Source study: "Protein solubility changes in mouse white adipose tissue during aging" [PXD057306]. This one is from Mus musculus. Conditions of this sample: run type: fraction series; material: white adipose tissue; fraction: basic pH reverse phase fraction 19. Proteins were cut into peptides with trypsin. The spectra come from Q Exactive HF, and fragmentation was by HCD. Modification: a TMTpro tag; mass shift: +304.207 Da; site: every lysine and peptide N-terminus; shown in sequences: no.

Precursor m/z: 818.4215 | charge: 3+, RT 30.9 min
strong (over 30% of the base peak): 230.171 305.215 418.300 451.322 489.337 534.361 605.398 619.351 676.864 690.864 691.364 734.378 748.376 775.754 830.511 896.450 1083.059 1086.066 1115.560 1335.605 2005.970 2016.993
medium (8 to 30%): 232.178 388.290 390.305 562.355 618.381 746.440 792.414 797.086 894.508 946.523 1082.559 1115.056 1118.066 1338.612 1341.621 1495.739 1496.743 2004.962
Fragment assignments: 305.215 (whole tag), 390.305 (a1), 418.300 (b1), 451.322 (y1), 489.337 (b2), 618.381 (b3), 690.864 (b9++), 691.364 (b9++ isotope), 746.440 (b4), 748.376 (b10++), 797.086 (precursor-CH4SO+++), 894.508 (y6-CH4SO), 946.523 (b6), 1495.739 (b10), 1496.743 (b10 isotope)
Putative peptide: LAEQAERYDDM[Oxidation]ASAMK (possible, 45%); LAEQAERYDDM[Oxidation]AAAM[Oxidation]K (possible, 45%)
Observed mass: 2452.243 Da